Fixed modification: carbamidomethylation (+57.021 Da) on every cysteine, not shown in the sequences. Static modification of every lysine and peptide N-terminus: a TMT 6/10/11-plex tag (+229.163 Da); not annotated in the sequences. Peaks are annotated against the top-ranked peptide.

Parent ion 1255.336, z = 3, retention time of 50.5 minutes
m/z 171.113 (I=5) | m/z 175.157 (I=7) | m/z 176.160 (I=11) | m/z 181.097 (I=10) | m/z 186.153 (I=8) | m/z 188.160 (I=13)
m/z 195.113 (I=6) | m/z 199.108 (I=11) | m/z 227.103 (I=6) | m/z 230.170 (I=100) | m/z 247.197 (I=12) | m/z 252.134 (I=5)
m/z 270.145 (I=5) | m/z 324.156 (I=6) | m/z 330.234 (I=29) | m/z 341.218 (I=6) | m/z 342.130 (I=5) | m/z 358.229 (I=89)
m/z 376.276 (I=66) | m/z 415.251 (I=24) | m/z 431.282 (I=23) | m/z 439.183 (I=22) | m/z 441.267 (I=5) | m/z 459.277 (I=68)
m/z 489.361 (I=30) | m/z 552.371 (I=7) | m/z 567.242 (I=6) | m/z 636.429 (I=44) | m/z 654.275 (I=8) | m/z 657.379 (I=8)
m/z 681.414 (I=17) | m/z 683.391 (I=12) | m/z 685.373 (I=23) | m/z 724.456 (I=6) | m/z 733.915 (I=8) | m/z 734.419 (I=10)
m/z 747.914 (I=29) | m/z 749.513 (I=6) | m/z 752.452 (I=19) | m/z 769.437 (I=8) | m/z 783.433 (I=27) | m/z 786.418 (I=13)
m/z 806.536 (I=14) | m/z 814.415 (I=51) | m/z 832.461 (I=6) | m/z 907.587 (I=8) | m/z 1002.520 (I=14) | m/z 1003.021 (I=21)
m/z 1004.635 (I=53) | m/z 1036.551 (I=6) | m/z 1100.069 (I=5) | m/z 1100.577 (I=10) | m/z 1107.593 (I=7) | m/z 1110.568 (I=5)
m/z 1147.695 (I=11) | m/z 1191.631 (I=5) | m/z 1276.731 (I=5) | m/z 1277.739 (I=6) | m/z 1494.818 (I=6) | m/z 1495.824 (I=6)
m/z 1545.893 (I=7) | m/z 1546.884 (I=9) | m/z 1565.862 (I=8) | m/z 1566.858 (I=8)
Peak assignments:
mz,ion
376.276,y1
489.361,y2
636.429,y3
749.513,y4
806.536,y5
907.587,y6
1004.635,y7
1147.695,y8
1276.731,y9
1003.021,y16^2
1100.069,y18^2
358.229,b1
459.277,b2
685.373,b4
814.415,b5
683.391,b8^2
1494.818,b9
747.914,b9^2
1565.862,b10
783.433,b10^2
1002.520,b14^2
441.267,b2-18
330.234,a1
431.282,a2
657.379,a4
786.418,a5
171.113,int. GI
181.097,int. TP-18
195.113,int. PP
199.108,int. TP
227.103,int. PE
252.134,int. PTA-18
270.145,int. PTA
324.156,int. EPP
342.130,int. PED
439.183,int. PPED
552.371,int. PPK
567.242,int. PPEDQ
654.275,int. PPEDQS
681.414,int. EPPK
752.452,int. PPKEA
230.170,whole tag
1100.577,y18^2 M+1
1277.739,y9 M+1
1495.824,b9 M+1
1566.858,b10 M+1
Candidate peptides:
1) QTPEEPPKEAPPEDQSPTAEE[+14.0157]PTGIFLK | good
Theoretical neutral mass: 3762.9812 Da
Bond coverage: 18 of 27
From protein: Myosin-binding protein C, fast-type (Mybpc2, Q5XKE0)
Taxon: Mus musculus
Order taken from the database: P3-E4, P6-K8, E13-D14, Q15-A19

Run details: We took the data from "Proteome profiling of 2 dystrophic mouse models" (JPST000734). Biological source: Mus musculus. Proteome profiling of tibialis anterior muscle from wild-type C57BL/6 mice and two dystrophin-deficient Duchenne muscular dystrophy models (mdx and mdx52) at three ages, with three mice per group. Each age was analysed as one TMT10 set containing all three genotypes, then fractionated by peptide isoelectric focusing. Digested with trypsin. These are HCD spectra acquired on Q Exactive.